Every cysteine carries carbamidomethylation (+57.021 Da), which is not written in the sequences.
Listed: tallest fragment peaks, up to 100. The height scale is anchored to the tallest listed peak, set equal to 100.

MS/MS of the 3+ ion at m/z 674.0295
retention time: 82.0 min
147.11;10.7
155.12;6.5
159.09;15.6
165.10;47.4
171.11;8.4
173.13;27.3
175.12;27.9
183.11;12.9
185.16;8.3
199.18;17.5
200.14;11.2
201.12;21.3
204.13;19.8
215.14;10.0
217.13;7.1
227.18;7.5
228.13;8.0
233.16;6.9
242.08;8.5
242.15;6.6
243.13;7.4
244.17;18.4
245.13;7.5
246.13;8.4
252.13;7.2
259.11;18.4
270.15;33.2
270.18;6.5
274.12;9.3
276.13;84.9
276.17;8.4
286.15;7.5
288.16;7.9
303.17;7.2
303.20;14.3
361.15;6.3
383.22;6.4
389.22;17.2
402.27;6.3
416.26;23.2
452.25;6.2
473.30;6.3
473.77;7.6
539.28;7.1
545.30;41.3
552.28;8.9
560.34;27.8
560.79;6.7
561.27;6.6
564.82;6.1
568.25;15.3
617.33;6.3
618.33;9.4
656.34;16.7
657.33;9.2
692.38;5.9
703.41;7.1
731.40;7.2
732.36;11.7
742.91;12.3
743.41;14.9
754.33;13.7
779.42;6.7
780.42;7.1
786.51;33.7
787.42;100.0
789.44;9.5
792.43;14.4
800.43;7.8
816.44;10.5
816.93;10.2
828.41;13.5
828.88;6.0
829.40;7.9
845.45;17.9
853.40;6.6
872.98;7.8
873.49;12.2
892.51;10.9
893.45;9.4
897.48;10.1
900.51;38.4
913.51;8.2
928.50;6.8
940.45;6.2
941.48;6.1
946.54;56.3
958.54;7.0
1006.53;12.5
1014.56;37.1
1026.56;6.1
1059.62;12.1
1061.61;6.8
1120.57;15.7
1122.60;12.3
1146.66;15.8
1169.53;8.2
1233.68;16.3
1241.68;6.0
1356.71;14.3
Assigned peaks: 175.12 y1+; 416.26 y3+; 545.30 y4+; 787.42 y6+; 900.51 y7+; 1014.56 y8+; 1241.68 y10+; 1356.71 y11+; 742.91 y12++; 816.44 y13++; 872.98 y14++; 276.13 b2+; 389.22 b3+; 893.45 b7+; 1006.53 b8+; 1120.57 b9+; 560.79 b9++; 1233.68 b10+; 617.33 b10++; 286.15 y2-NH3+; 656.34 y5-H2O+; 657.33 y5-NH3+; 928.50 y15-NH3++; 259.11 b2-NH3+; 552.28 b9-NH3++; 743.41 y12++ 13C; 873.49 y14++ 13C
Interpretation: FQIFKDNLNLIEELQR [0.90]
Formula: C92H146N24O27; Calculated monoisotopic mass: 2019.0789 Da; Precursor error: -6.1 ppm; Intensity explained: 40%; Bonds covered: 12 of 15; From protein: Cysteine proteinase CG12163 (100123649, A0A7M7G8P9); Observed mass: 2019.067 Da; Order not shown by the fragments: F1-Q2, I11-E12, L14-Q15
Probably co-isolated: HDMLAWVNDCLQSSFAK/3 at m/z 674.64, with 147.11 y1+; 539.28 y5+; 568.25 b5+; 754.33 b6+; 780.42 y7+; 853.40 b7+; 940.45 y8+; 1169.53 y10+

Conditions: Organism: Nasonia vitripennis. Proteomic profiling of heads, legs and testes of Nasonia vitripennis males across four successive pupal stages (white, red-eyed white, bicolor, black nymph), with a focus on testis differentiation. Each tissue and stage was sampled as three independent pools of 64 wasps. The digest was prepared with trypsin. Tandem mass spectra were obtained on Q Exactive HF.